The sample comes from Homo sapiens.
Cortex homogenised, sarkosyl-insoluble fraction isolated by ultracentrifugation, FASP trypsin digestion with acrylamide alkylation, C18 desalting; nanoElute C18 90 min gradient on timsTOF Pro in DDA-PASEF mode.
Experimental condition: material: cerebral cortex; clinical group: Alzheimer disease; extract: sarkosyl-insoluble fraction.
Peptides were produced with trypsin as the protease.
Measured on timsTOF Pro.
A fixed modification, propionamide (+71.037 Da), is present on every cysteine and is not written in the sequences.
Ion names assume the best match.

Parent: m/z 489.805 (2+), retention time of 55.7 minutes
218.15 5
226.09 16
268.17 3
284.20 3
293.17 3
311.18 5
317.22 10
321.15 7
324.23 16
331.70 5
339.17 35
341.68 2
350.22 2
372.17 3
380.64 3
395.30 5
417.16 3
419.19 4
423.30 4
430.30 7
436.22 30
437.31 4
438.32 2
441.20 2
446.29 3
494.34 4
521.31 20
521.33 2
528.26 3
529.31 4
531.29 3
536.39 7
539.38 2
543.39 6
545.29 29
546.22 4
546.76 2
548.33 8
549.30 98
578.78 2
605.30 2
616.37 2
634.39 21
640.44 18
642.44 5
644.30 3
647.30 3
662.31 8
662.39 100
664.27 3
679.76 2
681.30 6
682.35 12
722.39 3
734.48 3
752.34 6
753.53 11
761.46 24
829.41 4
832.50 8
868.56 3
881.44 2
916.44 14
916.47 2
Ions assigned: 662.39 [b6] | 549.30 [b5] | 339.17 [b3] | 436.22 [b4] | 761.46 [b7] | 634.39 [a6] | 521.31 [a5] | 640.44 [y6] | 226.09 [b2] | 324.23 [internal-LPI] | 753.53 [y7] | 317.22 [y3] | 832.50 [b8] | 321.15 [b3-H2O] | 430.30 [y4] | 543.39 [y5] | 311.18 [a3] | 218.15 [y2] | 419.19 [b4-NH3] | 437.31 [internal-LPIL] | 423.30 [internal-PILV] | 494.34 [internal-PILVA] | 531.29 [b5-H2O]
Possible identities:
  QD(-18.01)LPILVAK (prob. 80%)
  something else (prob. 20%)